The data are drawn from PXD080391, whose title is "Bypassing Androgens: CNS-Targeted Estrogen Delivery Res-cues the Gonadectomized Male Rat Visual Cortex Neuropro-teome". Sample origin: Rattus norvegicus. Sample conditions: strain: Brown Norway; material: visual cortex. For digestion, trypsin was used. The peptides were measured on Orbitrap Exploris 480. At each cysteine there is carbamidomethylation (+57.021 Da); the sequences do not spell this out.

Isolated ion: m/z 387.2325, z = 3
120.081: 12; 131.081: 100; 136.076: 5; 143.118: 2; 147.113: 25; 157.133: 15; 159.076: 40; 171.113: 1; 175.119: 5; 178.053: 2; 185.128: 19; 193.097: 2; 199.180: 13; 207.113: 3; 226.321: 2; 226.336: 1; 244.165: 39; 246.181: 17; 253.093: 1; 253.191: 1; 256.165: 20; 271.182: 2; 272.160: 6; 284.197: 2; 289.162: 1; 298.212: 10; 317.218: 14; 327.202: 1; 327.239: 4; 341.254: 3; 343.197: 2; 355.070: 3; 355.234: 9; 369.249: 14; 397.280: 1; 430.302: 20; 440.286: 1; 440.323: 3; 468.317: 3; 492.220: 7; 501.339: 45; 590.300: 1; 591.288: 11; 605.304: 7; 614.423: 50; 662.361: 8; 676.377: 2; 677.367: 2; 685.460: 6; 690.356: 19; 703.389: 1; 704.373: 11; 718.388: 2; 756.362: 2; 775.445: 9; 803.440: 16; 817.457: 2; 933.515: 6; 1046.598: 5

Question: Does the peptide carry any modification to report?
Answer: None to report.

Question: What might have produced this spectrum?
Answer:
1. IASTIPPHVPK, probability 95%

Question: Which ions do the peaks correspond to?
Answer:
244.17 → y2
147.11 → y1
185.13 → b2
157.13 → a2
272.16 → b3
1046.60 → y10
817.46 → b8
Looks chimeric with: SALALAVK (2+), giving b2 159.08, y2 246.18, y3 317.22, b4 343.20, y4 430.30, y5 501.34, y6 614.42, y7 685.46